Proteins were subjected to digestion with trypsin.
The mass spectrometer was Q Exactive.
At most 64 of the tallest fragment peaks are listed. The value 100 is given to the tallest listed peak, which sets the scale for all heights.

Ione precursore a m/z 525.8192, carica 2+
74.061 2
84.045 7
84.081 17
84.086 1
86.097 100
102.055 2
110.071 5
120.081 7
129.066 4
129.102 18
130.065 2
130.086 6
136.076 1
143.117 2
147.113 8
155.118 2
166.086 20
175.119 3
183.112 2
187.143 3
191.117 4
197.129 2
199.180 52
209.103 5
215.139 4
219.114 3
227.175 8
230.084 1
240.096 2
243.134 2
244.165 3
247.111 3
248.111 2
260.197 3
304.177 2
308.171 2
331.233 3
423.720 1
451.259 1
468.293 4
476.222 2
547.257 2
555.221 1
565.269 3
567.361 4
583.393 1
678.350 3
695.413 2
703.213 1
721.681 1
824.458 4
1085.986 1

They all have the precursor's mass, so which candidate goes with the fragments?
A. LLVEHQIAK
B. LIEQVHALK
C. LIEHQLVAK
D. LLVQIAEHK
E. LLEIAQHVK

Select B (LIEQVHALK). Count of matched b and y ions: 4 for A, 8 for B, 4 for C, 3 for D and 4 for E.

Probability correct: 0.99
Identified fragments: immonium E-H2O (84.045), immonium K-NH3 (84.081), immonium L/I (86.097), immonium E (102.055), immonium H (110.071), y1-H2O+ (129.102), y1-NH3+ (130.086), y1+ (147.113), a2+ (199.180), internal HA (209.103), internal IE-CO (215.139), b2+ (227.175), internal IE (243.134), y2+ (260.197), internal VHA (308.171), y3+ (331.233), y4+ (468.293), y5+ (567.361), y6+ (695.413), y7+ (824.458)